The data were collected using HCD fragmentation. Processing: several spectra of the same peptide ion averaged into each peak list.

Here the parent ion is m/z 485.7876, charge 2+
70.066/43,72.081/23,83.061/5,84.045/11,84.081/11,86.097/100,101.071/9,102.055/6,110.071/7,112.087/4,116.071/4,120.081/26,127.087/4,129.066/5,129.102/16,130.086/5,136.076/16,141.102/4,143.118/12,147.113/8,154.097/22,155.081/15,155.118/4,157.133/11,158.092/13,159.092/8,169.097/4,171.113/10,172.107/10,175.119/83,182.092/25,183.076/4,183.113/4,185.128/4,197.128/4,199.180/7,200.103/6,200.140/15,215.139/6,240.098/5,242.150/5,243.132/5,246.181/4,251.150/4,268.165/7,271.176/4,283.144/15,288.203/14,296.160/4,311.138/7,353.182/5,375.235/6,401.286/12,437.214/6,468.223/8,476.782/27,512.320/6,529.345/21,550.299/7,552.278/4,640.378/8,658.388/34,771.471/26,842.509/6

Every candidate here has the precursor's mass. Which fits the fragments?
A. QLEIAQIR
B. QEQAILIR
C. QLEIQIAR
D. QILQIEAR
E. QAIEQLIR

E, that is, QAIEQLIR.

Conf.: 0.99
Fragment matches: imm. E-H2O 84.045, imm. L/I 86.097, a1+ 101.071, imm. E 102.055, imm. R-NH3 112.087, int(AI-CO) 157.133, y1-NH3+ 158.092, a2+ 172.107, y1+ 175.119, b2-H2O+ 182.092, b2-NH3+ 183.076, int(AI) 185.128, b2+ 200.103, int(IE-CO) 215.139, int(QL) 242.150, int(IE) 243.132, y2-NH3+ 271.176, y2+ 288.203, b3-NH3+ 296.160, y3+ 401.286, p-H2O++ 476.782, y4-NH3+ 512.320, y4+ 529.345, b5-H2O+ 552.278, y5-H2O+ 640.378, y5+ 658.388, y6+ 771.471, y7+ 842.509